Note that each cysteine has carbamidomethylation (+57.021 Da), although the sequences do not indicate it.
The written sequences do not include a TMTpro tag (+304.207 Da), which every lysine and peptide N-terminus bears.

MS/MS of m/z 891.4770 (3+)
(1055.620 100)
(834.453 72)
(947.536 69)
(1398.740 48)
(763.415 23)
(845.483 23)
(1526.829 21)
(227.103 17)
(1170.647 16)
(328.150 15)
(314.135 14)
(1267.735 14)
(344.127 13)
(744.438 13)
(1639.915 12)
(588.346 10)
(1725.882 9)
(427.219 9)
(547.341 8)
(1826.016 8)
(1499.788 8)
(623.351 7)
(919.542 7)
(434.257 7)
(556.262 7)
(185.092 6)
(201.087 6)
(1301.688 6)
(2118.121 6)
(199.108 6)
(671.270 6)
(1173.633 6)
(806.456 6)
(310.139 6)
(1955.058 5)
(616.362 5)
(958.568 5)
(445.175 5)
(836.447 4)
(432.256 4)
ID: ELSEALPETPMDPITGVGVVASR (99%)
Modified residues: only the fixed ones
Elemental formula: C110[13C]7H195N27[15N]2O39S
Calculated mass: 2671.4063 Da
Precursor error: +1.1 ppm
Matched intensity: 83%
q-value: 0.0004
From protein: Multivesicular body subunit 12B (Mvb12b, A0ABK0L6V2)
Protein positions: 39-61
Ions assigned: 432.256 is y4, 588.346 is y6, 744.438 is y8, 845.483 is y9, 958.568 is y10, 1055.620 is y11, 1170.647 is y12, 1301.688 is y13, 1398.740 is y14, 1499.788 is y15, 1725.882 is y17, 434.257 is b1, 547.341 is b2, 763.415 is b4, 834.453 is b5, 947.536 is b6, 1173.633 is b8, 616.362 is b3-H2O, 806.456 is a5, 919.542 is a6, 199.108 is internal TP, 201.087 is internal EA, 227.103 is internal PE, 310.139 is internal PET-H2O, 328.150 is internal PET, 344.127 is internal PMD, 427.219 is internal DPIT, 445.175 is internal TPMD, 671.270 is internal PETPMD

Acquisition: Derived from Rattus norvegicus. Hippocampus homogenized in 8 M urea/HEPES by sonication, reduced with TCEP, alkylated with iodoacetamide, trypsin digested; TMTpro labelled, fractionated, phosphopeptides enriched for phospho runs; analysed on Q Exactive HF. Conditions of this sample: material: hippocampus; time: young adult (8 weeks old at start); tmt mix: ethanol gavage and water gavage rats; fraction: 19. Digestion was done with trypsin. The experiment used Q Exactive HF as its mass spectrometer.